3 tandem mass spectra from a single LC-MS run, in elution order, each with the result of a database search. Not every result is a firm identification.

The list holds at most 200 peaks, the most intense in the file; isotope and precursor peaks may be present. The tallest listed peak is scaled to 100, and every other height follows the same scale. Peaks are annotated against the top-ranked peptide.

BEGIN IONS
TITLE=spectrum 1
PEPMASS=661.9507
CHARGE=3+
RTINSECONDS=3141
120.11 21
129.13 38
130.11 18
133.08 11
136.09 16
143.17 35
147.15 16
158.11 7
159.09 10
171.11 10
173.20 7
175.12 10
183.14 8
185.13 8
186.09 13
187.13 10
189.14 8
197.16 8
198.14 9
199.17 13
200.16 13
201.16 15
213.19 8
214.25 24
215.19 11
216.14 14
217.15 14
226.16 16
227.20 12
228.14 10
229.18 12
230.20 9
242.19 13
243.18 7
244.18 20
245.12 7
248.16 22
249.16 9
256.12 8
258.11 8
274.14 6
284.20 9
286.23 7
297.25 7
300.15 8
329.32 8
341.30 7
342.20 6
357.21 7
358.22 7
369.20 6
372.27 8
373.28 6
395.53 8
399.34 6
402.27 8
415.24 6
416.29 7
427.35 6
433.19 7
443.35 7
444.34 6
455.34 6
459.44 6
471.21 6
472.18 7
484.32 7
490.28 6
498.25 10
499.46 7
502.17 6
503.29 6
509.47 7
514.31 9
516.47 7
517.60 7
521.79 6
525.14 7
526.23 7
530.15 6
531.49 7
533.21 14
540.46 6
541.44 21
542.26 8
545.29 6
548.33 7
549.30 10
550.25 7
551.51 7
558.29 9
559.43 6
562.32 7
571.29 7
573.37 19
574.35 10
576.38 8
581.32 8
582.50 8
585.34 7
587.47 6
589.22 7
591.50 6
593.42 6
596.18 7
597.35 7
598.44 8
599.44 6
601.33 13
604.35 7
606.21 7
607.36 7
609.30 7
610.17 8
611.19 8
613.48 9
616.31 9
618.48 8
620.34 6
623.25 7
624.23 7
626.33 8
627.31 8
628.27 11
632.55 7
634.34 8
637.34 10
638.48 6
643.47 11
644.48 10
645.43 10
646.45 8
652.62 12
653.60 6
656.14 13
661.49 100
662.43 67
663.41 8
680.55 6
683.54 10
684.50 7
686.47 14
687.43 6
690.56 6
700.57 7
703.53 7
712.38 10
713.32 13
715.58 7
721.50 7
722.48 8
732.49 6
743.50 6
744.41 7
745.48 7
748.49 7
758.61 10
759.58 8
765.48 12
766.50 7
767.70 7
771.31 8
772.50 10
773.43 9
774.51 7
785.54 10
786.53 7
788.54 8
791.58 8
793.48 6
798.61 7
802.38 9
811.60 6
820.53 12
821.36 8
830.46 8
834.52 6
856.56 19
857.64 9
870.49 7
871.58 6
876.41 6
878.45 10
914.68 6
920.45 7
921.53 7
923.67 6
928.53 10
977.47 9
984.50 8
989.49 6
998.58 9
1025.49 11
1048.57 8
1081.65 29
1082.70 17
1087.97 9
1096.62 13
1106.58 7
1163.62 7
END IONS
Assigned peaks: 147.15 y1+ +K, 248.16 y2+ +T, 549.30 y4+ +WD, 743.50 y5+ +H[Carbamidomethyl], 830.46 y6+ +S, 977.47 y7+ +F, 1048.57 y8+ +A, 1163.62 y9+ +D, 712.38 y11++ +IM[Oxidation], 820.53 y13++ +SE, 928.53 y15++ +SE, 129.13 b2+ +AG, 216.14 b3+ +S, 120.11 imm F, 159.09 imm W
Candidate: AGSESEIM[Oxidation]DAFSH[Carbamidomethyl]WDTK
Confidence: 55%
Other possibilities: something unlisted (45%)

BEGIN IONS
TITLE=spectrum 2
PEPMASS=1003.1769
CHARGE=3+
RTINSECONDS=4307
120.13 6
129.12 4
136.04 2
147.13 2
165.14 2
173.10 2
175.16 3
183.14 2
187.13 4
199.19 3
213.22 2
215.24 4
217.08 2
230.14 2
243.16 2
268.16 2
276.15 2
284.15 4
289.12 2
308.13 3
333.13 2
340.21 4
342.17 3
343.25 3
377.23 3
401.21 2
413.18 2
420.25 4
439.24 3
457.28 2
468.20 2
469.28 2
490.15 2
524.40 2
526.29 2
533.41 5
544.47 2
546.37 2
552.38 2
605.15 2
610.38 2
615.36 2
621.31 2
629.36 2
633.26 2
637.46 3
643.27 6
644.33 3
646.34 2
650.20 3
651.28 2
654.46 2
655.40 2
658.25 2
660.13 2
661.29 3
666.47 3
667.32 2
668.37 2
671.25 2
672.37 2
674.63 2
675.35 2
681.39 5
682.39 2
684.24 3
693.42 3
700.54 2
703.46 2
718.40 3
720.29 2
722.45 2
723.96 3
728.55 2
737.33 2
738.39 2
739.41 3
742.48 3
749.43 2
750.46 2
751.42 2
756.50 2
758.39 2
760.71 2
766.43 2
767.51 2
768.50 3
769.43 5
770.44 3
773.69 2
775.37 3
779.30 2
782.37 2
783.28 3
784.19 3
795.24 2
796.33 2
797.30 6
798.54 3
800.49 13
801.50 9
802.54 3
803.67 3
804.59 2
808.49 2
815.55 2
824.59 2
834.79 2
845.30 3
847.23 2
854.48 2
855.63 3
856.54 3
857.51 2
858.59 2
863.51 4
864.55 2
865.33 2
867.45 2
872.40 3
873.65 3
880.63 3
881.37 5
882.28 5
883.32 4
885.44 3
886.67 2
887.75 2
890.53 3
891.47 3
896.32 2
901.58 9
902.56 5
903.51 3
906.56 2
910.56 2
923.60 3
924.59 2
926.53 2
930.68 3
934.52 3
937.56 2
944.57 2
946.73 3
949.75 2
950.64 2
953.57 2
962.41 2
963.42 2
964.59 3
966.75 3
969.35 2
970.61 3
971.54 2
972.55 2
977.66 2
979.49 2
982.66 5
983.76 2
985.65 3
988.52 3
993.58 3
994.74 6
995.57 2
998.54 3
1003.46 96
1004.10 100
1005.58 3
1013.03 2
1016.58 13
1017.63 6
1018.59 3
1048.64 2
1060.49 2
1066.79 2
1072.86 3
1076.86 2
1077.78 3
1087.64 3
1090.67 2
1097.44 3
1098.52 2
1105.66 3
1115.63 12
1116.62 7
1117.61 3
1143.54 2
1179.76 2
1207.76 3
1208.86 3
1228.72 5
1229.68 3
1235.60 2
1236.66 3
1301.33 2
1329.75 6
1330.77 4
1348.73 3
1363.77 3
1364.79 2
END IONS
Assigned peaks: 147.13 y1+ +K, 276.15 y2+ +E, 333.13 y3+ +G, 420.25 y4+ +S, 533.41 y5+ +L, 646.34 y6+ +I, 703.46 y7+ +G, 800.49 y8+ +P, 901.58 y9+ +T, 1016.58 y10+ +D, 1115.63 y11+ +V, 1228.72 y12+ +I, 1329.75 y13+ +T, 1105.66 y21++, 308.13 b2+ +FC[Carbamidomethyl], 468.20 b3+ +C[Carbamidomethyl], 684.24 b5+ +SE, 797.30 b6+ +L, 1235.60 b10+, 1348.73 b11+ +L, 946.73 b16++, 129.12 y1-H2O+, 779.30 b6-H2O+, 120.13 imm F, 801.50 y8+ 13C, 902.56 y9+ 13C, 1017.63 y10+ 13C, 1116.62 y11+ 13C, 1229.68 y12+ 13C, 1330.77 y13+ 13C
Candidate: FC[Carbamidomethyl]C[Carbamidomethyl]SELPNKVLESITIVDTPGILSGEK as its M+1 isotope
Confidence: 99%
Bond coverage: 19 of 26

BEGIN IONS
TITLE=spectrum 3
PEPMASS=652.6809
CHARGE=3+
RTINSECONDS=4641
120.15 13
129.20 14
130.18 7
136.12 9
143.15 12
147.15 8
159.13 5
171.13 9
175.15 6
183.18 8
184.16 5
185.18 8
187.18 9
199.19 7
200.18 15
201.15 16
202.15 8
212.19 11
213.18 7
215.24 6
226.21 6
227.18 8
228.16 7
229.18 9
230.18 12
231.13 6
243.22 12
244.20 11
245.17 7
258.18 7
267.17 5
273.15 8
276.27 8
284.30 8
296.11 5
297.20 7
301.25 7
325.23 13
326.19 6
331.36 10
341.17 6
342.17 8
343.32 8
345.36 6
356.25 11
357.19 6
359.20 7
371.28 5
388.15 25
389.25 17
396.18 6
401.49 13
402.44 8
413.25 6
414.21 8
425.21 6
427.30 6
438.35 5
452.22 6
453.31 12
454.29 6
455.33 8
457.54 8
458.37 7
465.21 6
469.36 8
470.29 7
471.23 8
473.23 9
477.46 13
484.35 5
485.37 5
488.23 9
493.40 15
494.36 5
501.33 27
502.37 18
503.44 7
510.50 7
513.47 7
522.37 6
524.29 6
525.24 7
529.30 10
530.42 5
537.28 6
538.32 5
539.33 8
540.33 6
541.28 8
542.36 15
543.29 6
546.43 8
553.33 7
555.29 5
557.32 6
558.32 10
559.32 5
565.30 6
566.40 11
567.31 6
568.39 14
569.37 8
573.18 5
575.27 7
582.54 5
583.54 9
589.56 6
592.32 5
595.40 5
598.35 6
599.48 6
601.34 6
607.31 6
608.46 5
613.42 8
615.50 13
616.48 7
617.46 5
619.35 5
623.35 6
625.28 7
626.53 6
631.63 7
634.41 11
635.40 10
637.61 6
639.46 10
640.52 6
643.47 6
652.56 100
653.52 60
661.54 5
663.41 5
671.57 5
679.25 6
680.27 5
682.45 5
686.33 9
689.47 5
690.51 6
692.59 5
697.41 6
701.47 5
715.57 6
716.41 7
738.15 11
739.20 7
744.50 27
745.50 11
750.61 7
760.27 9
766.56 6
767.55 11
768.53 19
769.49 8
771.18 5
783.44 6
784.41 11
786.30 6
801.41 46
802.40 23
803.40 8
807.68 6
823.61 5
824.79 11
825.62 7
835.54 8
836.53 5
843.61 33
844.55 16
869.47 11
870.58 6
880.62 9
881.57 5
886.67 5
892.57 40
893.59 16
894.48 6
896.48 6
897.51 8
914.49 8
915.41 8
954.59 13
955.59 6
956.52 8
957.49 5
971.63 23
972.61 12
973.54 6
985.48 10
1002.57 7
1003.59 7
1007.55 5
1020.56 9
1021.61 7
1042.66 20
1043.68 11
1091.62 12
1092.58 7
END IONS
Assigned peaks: 147.15 y1+ +K, 276.27 y2+ +E, 389.25 y3+ +I, 502.37 y4+ +L, 615.50 y5+ +L, 744.50 y6+ +E, 843.61 y7+ +V, 971.63 y8+ +Q, 1042.66 y9+ +A, 273.15 b2+ +[Carbamidomethyl]-SQ, 388.15 b3+ +D, 501.33 b4+ +I, 558.32 b5+ +G, 686.33 b6+ +Q, 801.41 b7+ +D, 914.49 b8+ +L, 985.48 b9+ +A, 493.40 b9++, 129.20 y1-H2O+, 784.41 b14++ or b7-NH3+, 503.44 y4+ 13C, 616.48 y5+ 13C, 745.50 y6+ 13C, 802.40 b7+ 13C, 844.55 y7+ 13C, 972.61 y8+ 13C, 1043.68 y9+ 13C
Candidate: [Carbamidomethyl]-SQDIGQDLAQVELLIEK
Confidence: 70%
Other possibilities: something unlisted (30%)

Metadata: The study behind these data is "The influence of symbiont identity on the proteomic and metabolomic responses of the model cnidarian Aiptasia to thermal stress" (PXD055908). Taxonomy: Exaiptasia diaphana. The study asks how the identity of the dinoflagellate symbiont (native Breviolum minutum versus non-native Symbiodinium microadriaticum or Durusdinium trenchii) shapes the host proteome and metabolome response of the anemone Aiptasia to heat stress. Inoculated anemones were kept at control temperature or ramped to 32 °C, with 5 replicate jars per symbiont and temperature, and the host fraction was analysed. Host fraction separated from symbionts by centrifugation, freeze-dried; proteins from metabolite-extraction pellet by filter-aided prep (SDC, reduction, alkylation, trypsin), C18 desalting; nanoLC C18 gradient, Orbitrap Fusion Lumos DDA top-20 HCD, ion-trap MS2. Experimental condition: material: host tissue fraction (symbionts removed). Protease for the digest: trypsin. The fragmentation method was HCD, and the measurements were made on Orbitrap Fusion Lumos. Fragment masses are of low resolution, good to about 0.5 m/z.